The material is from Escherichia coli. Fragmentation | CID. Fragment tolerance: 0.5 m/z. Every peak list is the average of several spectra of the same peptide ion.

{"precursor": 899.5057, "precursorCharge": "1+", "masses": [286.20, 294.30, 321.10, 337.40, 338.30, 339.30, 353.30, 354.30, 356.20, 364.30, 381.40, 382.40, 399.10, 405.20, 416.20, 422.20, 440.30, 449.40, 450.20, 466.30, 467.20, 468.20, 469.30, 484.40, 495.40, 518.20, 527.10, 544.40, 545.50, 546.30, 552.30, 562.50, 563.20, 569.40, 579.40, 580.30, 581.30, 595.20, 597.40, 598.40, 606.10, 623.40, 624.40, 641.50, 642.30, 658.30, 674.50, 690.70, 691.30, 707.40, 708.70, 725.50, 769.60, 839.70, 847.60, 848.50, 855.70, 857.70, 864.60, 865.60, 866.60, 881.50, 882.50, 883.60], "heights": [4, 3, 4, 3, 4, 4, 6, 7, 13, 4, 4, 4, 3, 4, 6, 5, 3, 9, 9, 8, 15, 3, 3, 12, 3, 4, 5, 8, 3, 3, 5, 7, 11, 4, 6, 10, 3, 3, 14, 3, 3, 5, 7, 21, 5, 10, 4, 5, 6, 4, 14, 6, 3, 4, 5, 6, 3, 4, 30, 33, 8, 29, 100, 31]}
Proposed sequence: LQNQLQR
Confidence in the match: 0.98
Also possible: none in contention
Elemental formula: C37H66N14O12; Calculated mass: 898.4985 Da; Intensity explained: 35%; Backbone bonds with an ion: 4 of 6; Taxon: Escherichia coli
Identified fragments:
356.20  b3
466.30  b4-H2O
484.40  b4
544.40  y4
545.50  y4 M+1
597.40  b5
598.40  b5 M+1
658.30  y5
881.50  prec-H2O
882.50  prec-NH3